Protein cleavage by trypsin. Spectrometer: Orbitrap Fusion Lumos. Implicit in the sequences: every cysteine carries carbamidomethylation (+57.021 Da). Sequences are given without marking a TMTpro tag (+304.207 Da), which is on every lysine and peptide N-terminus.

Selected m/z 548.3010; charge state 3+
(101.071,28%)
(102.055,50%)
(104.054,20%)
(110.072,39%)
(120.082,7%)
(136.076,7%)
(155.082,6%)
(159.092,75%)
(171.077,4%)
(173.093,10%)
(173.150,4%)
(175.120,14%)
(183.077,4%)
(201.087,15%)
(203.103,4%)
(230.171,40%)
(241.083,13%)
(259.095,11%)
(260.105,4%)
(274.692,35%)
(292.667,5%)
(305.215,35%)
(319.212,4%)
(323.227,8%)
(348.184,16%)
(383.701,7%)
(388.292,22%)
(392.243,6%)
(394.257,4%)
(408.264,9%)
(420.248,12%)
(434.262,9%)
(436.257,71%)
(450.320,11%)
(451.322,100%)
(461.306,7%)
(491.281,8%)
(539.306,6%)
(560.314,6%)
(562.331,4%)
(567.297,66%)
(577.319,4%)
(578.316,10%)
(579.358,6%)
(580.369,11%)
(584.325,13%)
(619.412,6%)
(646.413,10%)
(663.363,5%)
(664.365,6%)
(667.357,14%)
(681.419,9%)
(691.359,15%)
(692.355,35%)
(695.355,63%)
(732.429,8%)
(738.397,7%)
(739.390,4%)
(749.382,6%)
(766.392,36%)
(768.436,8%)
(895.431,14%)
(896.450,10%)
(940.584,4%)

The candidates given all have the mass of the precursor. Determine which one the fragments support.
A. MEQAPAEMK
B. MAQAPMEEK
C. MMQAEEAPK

Result: C, MMQAEEAPK. Per candidate, the matched b and y ions number 2 for A, 3 for B and 8 for C.

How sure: 99%
Matched peaks: 451.322: y1; 274.692: y2^2+; 619.412: y3; 436.257: b1; 567.297: b2; 695.355: b3; 766.392: b4; 895.431: b5; 408.264: a1; 539.306: a2; 667.357: a3; 738.397: a4; 101.071: Q immonium; 102.055: E immonium; 104.054: M immonium; 305.215: cleaved tag